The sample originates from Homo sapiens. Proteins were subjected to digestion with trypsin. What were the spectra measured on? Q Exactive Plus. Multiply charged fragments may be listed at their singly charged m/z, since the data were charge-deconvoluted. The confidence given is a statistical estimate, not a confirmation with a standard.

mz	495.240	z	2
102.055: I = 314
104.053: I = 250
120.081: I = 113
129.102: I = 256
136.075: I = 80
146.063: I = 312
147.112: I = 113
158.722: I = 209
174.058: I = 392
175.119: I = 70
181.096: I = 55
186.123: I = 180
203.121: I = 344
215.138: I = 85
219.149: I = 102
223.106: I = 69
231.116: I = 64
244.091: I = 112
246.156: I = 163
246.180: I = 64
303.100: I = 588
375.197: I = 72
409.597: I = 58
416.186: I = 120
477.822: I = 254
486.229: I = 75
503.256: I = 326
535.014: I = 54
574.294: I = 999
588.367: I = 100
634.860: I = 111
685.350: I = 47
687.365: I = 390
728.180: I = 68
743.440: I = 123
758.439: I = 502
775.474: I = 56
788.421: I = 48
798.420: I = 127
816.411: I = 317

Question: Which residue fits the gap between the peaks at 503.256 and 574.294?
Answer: The gap equals 71.038 and corresponds to alanine (A), which has a residue mass of 71.037.

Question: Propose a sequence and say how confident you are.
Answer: [Acetyl]-MELAQEAR - very strong, 99%

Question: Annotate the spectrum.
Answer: y1 at 175.119, y2 at 246.156, y3 at 375.197, y4 at 503.256, y5 at 574.294, y7 at 816.411, b1 at 174.058, b2 at 303.100, b3 at 416.186, a1 at 146.063, precursor-H2O(2+) at 486.229, immonium E at 102.055, immonium M at 104.053

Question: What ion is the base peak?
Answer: Ion: y5. m/z: 574.294. Corresponds to the last 5 residues (AQEAR), charge 1+.